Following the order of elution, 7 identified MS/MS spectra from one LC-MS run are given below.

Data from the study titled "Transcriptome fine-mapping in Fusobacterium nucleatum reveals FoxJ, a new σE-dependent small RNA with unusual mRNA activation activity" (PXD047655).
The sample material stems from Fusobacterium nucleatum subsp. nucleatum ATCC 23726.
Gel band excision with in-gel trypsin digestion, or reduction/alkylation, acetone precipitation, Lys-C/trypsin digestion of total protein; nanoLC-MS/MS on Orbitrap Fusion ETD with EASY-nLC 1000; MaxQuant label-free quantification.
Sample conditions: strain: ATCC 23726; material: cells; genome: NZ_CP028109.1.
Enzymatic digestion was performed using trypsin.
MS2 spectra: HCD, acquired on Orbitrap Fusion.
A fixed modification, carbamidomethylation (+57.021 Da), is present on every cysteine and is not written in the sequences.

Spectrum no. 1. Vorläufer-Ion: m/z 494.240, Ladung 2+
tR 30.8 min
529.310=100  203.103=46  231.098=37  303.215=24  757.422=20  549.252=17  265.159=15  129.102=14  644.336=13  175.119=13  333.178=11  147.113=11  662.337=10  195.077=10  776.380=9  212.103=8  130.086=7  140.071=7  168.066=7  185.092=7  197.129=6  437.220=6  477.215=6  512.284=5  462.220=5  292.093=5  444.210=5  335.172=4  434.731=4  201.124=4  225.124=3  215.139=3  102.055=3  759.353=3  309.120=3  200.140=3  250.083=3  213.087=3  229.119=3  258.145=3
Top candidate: NPNLSEGEK [0.99]
Modified residues: none
Share of listed intensity explained: 27%
Bonds covered: 7 of 8
Source protein: Arginine--tRNA ligase (argS, Q8RG14)
Location: 401-409
Peak labels: 147.113 is y1; 333.178 is y3; 462.220 is y4; 549.252 is y5; 662.337 is y6; 776.380 is y7; 437.220 is y8++; 212.103 is b2; 129.102 is y1-H2O; 130.086 is y1-NH3; 258.145 is y2-H2O; 444.210 is y4-H2O; 759.353 is y7-NH3; 195.077 is b2-NH3; 309.120 is b3-NH3; 102.055 is immonium E

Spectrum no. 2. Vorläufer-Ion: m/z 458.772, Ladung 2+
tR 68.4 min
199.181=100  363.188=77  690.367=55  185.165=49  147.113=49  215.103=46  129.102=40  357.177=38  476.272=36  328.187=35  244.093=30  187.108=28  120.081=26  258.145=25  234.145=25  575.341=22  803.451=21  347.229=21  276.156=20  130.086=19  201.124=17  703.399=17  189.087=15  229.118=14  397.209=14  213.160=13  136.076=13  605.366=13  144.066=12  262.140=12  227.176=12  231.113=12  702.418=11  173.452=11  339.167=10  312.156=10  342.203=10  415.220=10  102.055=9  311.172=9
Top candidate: IIDVLSEK [0.99]
Modified residues: none
Share of listed intensity explained: 70%
Bonds covered: 7 of 7
Source protein: Adenylosuccinate synthetase (purA, O68581)
Location: 19-26
Peak labels: 147.113 is y1; 276.156 is y2; 363.188 is y3; 476.272 is y4; 575.341 is y5; 690.367 is y6; 803.451 is y7; 227.176 is b2; 342.203 is b3; 129.102 is y1-H2O; 130.086 is y1-NH3; 258.145 is y2-H2O; 199.181 is a2; 185.165 is int VL-CO; 187.108 is int DV-CO; 201.124 is int LS; 213.160 is int VL; 215.103 is int DV; 229.118 is int ID; 328.187 is int IDV; 415.220 is int DVLS; 102.055 is immonium E

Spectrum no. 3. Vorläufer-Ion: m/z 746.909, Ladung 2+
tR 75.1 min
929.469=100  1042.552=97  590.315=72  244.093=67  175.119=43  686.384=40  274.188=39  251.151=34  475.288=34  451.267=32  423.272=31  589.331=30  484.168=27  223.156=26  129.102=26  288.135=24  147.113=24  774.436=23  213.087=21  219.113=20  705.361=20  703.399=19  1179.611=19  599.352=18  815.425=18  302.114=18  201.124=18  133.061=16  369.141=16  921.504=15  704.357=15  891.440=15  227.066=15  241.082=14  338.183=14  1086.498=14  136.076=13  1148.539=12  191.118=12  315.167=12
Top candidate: ISLHLNESPVEVR [0.99]
Modified residues: none
Share of listed intensity explained: 59%
Bonds covered: 9 of 12
Source protein: Pyridine nucleotide-disulfide oxidoreductase (ndh, D5RCL2)
Location: 210-222
Peak labels: 175.119 is y1; 274.188 is y2; 599.352 is y5; 686.384 is y6; 815.425 is y7; 929.469 is y8; 1042.552 is y9; 1179.611 is y10; 590.315 is y10++; 201.124 is b2; 451.267 is b4; 423.272 is a4; 223.156 is int LH-CO; 244.093 is int NE; 251.151 is int LH; 338.183 is int SLH

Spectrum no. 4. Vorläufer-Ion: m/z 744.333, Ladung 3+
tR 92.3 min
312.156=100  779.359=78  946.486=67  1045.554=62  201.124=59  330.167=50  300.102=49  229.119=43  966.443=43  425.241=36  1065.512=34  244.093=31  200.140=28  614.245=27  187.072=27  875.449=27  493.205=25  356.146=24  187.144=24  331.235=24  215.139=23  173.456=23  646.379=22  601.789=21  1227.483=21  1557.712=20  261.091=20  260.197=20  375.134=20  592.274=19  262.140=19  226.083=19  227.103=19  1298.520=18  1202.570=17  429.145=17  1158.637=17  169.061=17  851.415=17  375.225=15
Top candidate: EGMENIPEEHVDEFEDALK [0.90]
Modified residues: none
Share of listed intensity explained: 38%
Bonds covered: 8 of 18
Source protein: Tetratricopeptide repeat protein (HMPREF0397_0107, D5RA72)
Location: 318-336
Peak labels: 260.197 is y2; 331.235 is y3; 851.415 is y7; 966.443 is y8; 1065.512 is y9; 1202.570 is y10; 601.789 is y10++; 1557.712 is y13; 779.359 is y13++; 187.072 is b2; 169.061 is b2-H2O; 300.102 is b3-H2O; 429.145 is b4-H2O; 356.146 is int PEE; 375.134 is int MEN; 493.205 is int PEEH; 592.274 is int PEEHV
Probable second peptide in the scan: DLTIVANDTGLIDK [z=2] - 229.119 is b2; 262.140 is y2; 330.167 is b3; 375.225 is y3; 646.379 is y6; 875.449 is y8; 946.486 is y9; 1045.554 is y10; 1158.637 is y11

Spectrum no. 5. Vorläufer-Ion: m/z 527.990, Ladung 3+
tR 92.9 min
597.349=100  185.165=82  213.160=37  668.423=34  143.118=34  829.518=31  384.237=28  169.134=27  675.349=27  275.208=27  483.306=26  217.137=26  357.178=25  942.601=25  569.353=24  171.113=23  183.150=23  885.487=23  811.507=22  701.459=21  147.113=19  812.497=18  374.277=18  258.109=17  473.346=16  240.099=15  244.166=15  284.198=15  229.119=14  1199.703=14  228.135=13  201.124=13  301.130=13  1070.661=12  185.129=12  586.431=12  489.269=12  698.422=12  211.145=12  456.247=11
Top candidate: VLAVEQIQDIVVKK [0.99]
Modified residues: none
Share of listed intensity explained: 43%
Bonds covered: 12 of 13
Source protein: Anaerobic ribonucleoside-triphosphate reductase (nrdD, D5RA83)
Location: 53-66
Peak labels: 147.113 is y1; 275.208 is y2; 374.277 is y3; 473.346 is y4; 586.431 is y5; 701.459 is y6; 829.518 is y7; 942.601 is y8; 1070.661 is y9; 1199.703 is y10; 213.160 is b2; 284.198 is b3; 811.507 is y7-H2O; 812.497 is y7-NH3; 185.165 is a2; 357.178 is int VEQ; 456.247 is int QDIV
Probable second peptide in the scan: RGVAVNVPIWNLDK [z=3] - 384.237 is b4; 483.306 is b5; 489.269 is y4; 597.349 is b6; 675.349 is y5; 885.487 is y7

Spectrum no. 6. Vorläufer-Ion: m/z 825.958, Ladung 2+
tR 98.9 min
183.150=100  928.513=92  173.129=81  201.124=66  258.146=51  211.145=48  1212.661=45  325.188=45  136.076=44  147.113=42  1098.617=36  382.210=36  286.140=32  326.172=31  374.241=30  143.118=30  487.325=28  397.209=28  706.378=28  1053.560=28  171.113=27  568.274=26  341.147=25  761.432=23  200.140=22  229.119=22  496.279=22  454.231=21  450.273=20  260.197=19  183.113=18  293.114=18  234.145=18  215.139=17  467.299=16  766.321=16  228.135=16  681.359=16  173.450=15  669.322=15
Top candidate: LDPLNGITPNELNIK [0.99]
Modified residues: none
Share of listed intensity explained: 46%
Bonds covered: 9 of 14
Source protein: Recombination protein RecR (recR, Q8RG96)
Location: 110-124
Peak labels: 147.113 is y1; 260.197 is y2; 374.241 is y3; 487.325 is y4; 928.513 is y8; 1098.617 is y10; 1212.661 is y11; 229.119 is b2; 326.172 is b3; 706.378 is b7-NH3; 201.124 is a2; 325.188 is int PLN; 341.147 is int PNE; 382.210 is int PLNG; 454.231 is int PNEL; 568.274 is int PNELN; 681.359 is int PNELNI

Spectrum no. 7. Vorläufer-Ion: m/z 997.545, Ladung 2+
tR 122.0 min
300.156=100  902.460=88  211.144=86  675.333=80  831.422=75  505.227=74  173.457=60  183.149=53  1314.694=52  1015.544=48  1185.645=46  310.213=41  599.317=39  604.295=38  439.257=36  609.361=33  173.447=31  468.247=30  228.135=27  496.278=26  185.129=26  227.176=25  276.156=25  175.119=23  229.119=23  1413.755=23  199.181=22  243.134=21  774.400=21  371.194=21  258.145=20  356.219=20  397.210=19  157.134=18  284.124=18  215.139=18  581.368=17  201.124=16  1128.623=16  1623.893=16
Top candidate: IADAPLVEGLIAGVAVNDEK [0.99]
Modified residues: none
Share of listed intensity explained: 84%
Bonds covered: 16 of 19
Source protein: phosphoenolpyruvate--glycerone phosphotransferase (HMPREF0397_1020, D5RCT5)
Location: 94-113
Peak labels: 276.156 is y2; 505.227 is y4; 604.295 is y5; 675.333 is y6; 774.400 is y7; 831.422 is y8; 902.460 is y9; 1015.544 is y10; 1128.623 is y11; 1185.645 is y12; 1314.694 is y13; 1413.755 is y14; 1623.893 is y16; 185.129 is b2; 300.156 is b3; 371.194 is b4; 468.247 is b5; 258.145 is y2-H2O; 157.134 is a2; 183.149 is int PL-CO; 199.181 is int LI-CO; 201.124 is int VE-CO; 211.144 is int PL; 227.176 is int LI; 228.135 is int AGV; 229.119 is int VE; 284.124 is int DAP; 310.213 is int PLV; 397.210 is int DAPL; 439.257 is int PLVE; 496.278 is int PLVEG; 609.361 is int PLVEGL